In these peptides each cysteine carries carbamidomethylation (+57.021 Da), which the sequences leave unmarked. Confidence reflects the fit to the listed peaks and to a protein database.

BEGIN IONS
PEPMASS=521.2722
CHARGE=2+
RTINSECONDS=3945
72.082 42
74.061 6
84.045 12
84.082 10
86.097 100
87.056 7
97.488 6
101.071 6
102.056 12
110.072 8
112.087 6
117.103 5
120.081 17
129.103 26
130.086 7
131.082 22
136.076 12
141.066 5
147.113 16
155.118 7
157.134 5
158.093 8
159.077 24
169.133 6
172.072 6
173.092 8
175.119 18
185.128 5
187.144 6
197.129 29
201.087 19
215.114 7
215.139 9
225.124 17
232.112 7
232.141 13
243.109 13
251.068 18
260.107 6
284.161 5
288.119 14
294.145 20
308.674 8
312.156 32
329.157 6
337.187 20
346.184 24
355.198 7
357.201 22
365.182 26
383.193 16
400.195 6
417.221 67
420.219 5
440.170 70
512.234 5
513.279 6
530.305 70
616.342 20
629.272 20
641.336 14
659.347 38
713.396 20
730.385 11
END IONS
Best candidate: [-17.0265]-QLSAELANGR (prob. 99%)
PTMs: cyclisation to pyroglutamate on the N-terminus
Calculated monoisotopic mass: 1040.5251 Da
Precursor error: +4.6 ppm
Share of listed intensity explained: 64%
Bonds covered: 8 of 9
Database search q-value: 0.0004
What each peak is: 84.05 = a1 | 86.10 = immonium L/I | 87.06 = immonium N | 101.07 = immonium Q | 102.06 = immonium E | 112.09 = immonium R-NH3 | 131.08 = SA-CO internal | 141.07 = SA-H2O internal | 157.13 = LA-CO internal | 158.09 = y1-NH3 | 159.08 = SA internal | 172.07 = NG internal | 173.09 = AE-CO internal | 175.12 = y1 | 185.13 = LA internal | 197.13 = a2 | 201.09 = AE internal | 215.11 = y2-NH3 | 225.12 = b2 | 232.14 = y2 | 243.11 = ANG internal | 284.16 = a3 | 288.12 = SAE internal | 294.15 = b3-H2O | 312.16 = b3 | 329.16 = y3-NH3 | 346.18 = y3 | 355.20 = a4 | 365.18 = b4-H2O | 383.19 = b4 | 400.20 = y4-NH3 | 417.22 = y4 | 512.23 = b5 | 513.28 = y5-NH3 | 530.31 = y5 | 641.34 = y6-H2O | 659.35 = y6 | 730.39 = y7

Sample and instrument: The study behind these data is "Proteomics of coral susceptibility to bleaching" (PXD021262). Digest: trypsin. Precursors were fragmented using HCD; instrument: Q Exactive.